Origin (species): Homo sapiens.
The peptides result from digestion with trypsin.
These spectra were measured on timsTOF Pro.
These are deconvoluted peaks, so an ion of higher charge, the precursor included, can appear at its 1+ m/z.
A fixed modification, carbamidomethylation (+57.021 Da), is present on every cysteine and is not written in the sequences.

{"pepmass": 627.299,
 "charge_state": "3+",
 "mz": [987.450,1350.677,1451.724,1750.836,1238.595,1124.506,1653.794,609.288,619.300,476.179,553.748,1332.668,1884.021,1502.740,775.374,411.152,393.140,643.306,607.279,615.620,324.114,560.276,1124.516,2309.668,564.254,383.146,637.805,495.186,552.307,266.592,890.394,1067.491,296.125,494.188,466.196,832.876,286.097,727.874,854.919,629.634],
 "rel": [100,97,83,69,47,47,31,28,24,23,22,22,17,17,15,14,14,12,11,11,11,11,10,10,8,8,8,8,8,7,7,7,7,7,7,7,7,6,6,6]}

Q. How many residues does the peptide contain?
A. Residue count: 18.

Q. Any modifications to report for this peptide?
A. Yes, report deamidation on N3 and deamidation on N10.

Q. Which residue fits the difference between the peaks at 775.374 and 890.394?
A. The residue matching the gap of 115.020 is asparagine (N) with deamidation, residue mass 115.027.

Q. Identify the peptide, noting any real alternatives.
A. EPN(+0.98)STILHPN(+0.98)GGTEQGAR (prob. 0.90)

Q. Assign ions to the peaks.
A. 560.276 y5, 775.374 y8, 890.394 y9, 987.450 y10, 1124.506 y11, 619.300 y12(2+), 1350.677 y13, 1451.724 y14, 1653.794 y16, 1750.836 y17, 553.748 y11-H2O(2+), 1332.668 y13-H2O, 324.114 b3-H2O, 411.152 b4-H2O

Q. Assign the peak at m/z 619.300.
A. The m/z 619.300 peak is y12(2+), meaning the last 12 residues (LHPNGGTEQGAR), charge 2+.

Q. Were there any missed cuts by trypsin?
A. Missed sites: 0.

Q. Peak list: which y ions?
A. y5, y8, y9, y10, y11, y12, y13, y14, y16 and y17.

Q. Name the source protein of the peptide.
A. Plasma membrane ascorbate-dependent reductase CYBRD1 (CYBRD1, Q53TN4), residues 229 to 246.